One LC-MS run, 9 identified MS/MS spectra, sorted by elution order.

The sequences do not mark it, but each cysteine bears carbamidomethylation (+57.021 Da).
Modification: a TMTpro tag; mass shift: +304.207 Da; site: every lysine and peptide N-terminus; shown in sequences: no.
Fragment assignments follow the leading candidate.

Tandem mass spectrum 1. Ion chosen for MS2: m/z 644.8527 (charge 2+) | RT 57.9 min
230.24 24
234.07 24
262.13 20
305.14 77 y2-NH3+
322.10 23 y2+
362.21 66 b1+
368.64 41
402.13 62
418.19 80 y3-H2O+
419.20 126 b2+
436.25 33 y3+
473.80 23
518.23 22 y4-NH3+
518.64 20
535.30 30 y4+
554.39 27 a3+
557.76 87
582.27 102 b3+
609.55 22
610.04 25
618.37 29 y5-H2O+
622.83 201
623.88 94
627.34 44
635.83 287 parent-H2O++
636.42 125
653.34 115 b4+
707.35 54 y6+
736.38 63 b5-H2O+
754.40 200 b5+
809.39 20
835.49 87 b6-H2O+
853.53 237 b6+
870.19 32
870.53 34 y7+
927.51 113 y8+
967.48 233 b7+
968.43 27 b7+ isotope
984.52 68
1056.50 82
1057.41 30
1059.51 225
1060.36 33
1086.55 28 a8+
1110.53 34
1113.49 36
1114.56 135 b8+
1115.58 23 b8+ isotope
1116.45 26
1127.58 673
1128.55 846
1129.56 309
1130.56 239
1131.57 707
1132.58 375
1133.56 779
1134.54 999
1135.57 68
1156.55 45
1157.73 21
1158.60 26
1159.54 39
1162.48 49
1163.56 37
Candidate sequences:
#1 GGYATVNFR, 99%
Matched intensity: 25% | Protein's organism: Streptomyces formicae

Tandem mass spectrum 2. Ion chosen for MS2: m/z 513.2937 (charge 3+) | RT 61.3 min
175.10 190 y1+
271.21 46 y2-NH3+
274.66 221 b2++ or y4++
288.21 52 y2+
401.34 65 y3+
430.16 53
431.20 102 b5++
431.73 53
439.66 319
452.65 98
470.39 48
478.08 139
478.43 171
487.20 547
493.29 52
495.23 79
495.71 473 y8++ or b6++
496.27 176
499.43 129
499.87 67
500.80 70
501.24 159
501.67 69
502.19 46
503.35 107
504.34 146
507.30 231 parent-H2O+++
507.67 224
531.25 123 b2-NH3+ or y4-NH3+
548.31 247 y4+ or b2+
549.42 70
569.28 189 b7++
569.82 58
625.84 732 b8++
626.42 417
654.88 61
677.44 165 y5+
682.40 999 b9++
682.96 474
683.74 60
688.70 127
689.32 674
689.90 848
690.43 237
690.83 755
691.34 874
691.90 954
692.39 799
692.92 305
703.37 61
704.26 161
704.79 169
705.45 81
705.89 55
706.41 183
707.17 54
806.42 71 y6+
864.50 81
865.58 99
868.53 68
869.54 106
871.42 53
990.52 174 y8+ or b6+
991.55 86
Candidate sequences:
#1 SRPSEEFLLR, 99%
Matched intensity: 28% | Protein's organism: Streptomyces formicae

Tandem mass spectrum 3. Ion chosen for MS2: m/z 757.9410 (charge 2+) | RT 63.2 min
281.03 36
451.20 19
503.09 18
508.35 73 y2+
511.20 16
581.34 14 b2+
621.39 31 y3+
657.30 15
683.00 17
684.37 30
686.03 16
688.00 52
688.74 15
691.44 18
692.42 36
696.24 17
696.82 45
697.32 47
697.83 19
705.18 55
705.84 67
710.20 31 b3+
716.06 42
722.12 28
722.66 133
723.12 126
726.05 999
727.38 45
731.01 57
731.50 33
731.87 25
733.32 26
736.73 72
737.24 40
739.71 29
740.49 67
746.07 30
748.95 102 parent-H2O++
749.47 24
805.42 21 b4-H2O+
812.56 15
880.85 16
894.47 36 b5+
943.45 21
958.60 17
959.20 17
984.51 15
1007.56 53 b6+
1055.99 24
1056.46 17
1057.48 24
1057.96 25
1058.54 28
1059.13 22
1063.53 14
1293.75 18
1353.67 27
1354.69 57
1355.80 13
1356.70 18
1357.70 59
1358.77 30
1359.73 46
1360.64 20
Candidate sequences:
#1 M[Oxidation]EELAIGK, 90%
Matched intensity: 11% | Protein's organism: Streptomyces formicae

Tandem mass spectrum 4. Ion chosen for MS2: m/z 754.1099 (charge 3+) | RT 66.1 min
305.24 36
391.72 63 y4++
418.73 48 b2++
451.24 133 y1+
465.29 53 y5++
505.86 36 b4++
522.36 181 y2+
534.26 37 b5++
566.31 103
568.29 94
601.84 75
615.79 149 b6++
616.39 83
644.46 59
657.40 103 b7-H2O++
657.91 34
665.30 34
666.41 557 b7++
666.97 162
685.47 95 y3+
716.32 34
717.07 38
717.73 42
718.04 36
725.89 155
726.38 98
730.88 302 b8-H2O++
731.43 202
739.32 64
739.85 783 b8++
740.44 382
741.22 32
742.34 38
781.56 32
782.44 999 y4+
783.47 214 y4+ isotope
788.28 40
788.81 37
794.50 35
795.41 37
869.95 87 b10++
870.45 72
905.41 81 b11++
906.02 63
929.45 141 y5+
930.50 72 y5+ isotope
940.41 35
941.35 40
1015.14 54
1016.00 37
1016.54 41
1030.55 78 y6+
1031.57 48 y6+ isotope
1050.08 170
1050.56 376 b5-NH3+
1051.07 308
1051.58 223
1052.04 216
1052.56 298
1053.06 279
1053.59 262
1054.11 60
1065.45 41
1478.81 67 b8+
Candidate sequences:
#1 KVSSGYTFPYAK, 99%
Matched intensity: 53% | Protein's organism: Streptomyces formicae

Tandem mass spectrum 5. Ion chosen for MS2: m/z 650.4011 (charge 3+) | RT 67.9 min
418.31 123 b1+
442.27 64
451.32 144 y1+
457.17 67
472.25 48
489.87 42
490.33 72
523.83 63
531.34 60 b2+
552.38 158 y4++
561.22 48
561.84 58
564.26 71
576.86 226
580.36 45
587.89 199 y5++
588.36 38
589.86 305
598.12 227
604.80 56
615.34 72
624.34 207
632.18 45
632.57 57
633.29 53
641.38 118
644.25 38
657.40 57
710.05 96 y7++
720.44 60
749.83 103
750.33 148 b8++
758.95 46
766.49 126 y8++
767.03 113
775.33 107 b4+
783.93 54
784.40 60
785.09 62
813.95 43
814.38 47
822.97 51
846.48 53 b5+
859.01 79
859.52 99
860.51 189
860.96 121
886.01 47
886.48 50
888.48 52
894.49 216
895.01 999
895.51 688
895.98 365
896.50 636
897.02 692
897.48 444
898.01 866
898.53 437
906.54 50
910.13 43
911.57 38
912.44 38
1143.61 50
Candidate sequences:
#1 LLDEAGYKK, 90%
Matched intensity: 12% | Protein's organism: Streptomyces formicae

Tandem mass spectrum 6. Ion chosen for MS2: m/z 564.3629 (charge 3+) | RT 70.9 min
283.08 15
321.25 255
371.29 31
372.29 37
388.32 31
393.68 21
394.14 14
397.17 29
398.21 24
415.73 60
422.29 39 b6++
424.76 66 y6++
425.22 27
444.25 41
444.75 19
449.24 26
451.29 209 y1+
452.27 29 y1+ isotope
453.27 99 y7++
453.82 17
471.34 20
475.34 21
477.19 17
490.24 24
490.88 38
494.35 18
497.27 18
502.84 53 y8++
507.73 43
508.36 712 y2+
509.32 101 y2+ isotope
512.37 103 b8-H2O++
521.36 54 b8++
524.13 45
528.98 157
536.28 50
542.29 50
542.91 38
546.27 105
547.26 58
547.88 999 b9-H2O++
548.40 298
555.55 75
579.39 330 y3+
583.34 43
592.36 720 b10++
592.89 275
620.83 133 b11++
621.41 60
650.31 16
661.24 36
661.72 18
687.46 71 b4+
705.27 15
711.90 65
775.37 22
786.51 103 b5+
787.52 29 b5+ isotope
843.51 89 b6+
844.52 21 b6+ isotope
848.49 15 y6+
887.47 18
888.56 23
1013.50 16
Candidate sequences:
#1 VIAVVGPTAAGK, 99%
Matched intensity: 63% | Protein's organism: Streptomyces formicae

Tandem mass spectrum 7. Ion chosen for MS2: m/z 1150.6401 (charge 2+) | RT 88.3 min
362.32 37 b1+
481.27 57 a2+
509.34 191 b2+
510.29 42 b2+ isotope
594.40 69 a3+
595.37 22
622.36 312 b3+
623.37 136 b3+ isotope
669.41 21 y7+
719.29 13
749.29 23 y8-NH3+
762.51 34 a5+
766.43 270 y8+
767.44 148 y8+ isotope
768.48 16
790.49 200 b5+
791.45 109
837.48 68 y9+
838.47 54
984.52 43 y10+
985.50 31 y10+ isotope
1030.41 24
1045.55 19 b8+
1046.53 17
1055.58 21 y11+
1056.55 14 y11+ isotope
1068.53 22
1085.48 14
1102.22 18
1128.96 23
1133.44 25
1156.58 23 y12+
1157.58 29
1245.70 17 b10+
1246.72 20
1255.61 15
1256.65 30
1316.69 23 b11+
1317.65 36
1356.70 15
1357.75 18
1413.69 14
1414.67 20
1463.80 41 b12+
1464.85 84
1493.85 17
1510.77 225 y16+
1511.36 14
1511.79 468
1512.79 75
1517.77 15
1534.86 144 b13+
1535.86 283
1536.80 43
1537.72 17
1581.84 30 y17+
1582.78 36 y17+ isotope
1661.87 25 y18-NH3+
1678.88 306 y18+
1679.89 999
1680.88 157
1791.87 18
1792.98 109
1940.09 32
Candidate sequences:
#1 GFLPAPGTVTAFAPPSGPGVR, 99%
Matched intensity: 47% | Protein's organism: Streptomyces formicae

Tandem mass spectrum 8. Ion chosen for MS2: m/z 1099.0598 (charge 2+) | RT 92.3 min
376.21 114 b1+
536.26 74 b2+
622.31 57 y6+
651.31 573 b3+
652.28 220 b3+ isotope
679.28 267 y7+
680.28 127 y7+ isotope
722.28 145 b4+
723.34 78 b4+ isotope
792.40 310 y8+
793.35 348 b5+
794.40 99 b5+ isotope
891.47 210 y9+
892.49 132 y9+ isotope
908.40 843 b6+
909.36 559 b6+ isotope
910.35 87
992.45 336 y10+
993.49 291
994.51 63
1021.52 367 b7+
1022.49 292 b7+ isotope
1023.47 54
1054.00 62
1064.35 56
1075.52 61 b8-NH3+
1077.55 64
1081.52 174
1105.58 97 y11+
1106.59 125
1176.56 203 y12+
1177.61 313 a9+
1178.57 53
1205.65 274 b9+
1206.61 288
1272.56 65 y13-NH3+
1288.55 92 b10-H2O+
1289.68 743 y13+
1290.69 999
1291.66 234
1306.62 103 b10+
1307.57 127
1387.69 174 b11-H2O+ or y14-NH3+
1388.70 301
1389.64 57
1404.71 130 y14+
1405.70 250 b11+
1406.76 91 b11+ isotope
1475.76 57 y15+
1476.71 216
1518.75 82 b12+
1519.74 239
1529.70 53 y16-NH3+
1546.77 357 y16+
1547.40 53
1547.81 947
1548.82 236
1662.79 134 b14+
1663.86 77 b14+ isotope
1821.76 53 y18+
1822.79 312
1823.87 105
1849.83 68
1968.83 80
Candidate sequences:
#1 ACDAADLALTVLGSGESSR, 99%
Matched intensity: 62% | Protein's organism: Streptomyces formicae

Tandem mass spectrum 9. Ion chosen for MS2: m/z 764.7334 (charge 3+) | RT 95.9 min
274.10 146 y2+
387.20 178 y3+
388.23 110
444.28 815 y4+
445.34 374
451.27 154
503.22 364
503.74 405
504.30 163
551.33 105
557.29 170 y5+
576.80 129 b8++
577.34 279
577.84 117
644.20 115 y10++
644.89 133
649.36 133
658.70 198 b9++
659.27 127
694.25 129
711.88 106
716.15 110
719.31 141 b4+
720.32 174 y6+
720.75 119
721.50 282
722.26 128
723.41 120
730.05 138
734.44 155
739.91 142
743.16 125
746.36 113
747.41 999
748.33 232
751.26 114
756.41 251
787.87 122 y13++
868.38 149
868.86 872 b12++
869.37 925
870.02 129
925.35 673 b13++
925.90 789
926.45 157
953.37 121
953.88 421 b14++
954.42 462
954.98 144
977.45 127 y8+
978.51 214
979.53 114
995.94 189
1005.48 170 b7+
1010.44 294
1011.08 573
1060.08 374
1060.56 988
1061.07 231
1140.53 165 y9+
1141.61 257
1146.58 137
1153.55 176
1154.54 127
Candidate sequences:
#1 DLDASQAFYEQYLGLVR, 90%
Matched intensity: 27% | Protein's organism: Streptomyces formicae

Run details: The sample was prepared from Streptomyces formicae. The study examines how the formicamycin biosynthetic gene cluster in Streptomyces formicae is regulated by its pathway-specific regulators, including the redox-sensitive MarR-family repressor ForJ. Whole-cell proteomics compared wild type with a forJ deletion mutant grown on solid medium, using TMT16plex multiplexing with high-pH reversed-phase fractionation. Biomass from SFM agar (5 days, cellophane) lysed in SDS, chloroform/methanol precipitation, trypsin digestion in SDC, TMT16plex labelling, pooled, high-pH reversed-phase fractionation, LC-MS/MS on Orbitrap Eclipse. The sample: material: whole-cell biomass; medium: SFM agar; time: 5 days growth. The sample was digested using trypsin. Instrument and fragmentation method: Orbitrap Eclipse, CID. Fragment masses are of low resolution, good to about 0.5 m/z.